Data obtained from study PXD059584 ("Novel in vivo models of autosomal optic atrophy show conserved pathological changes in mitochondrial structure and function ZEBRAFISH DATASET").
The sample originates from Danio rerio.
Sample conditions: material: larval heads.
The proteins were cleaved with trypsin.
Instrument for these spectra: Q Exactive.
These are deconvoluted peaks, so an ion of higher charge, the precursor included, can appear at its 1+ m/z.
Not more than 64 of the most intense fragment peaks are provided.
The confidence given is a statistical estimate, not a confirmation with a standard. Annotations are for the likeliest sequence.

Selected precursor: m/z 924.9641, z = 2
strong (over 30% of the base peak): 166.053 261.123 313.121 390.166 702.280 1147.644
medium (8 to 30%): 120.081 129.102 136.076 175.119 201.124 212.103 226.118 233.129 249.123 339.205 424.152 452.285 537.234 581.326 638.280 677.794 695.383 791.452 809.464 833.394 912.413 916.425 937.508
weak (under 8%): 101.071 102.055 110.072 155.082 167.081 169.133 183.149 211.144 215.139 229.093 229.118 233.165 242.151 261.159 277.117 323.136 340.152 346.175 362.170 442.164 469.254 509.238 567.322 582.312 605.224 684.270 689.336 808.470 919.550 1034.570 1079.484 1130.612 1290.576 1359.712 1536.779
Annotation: 166.05 [y1+]; 313.12 [y2+]; 442.16 [y3+]; 605.22 [y4+]; 702.28 [y5+]; 912.41 [y7+]; 229.09 [b2+]; 695.38 [b6+]; 808.47 [b7+]; 937.51 [b8+]; 469.25 [b8++]; 1034.57 [b9+]; 1147.64 [b10+]; 249.12 [y2-CH4SO+]; 424.15 [y3-H2O+]; 638.28 [y5-CH4SO+]; 684.27 [y5-H2O+]; 1130.61 [b10-NH3+]; 183.15 [internal-PI-CO]; 211.14 [internal-PI]; 226.12 [internal-PQ]; 233.13 [internal-PY-CO]; 242.15 [internal-QL]; 261.12 [internal-PY]; 277.12 [internal-EF]; 390.17 [internal-PYE]; 452.29 [internal-PQLL]; 537.23 [internal-PYEF]; 581.33 [internal-PQLLE]; 101.07 [Imm-Q]; 102.06 [Imm-E]; 120.08 [Imm-F]; 136.08 [Imm-Y]
Putative peptide: NNKPQLLEPIPYEFM[+15.9949], 98%
Mods: oxidation on M15; Molecular formula: C85H129N19O25S; Calculated monoisotopic mass: 1847.9128 Da; Bond coverage: 10 of 14; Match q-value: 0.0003; Species: Danio rerio; Cleavage: one end was not made by the enzyme; Order not fixed by the main ion series: K3-L6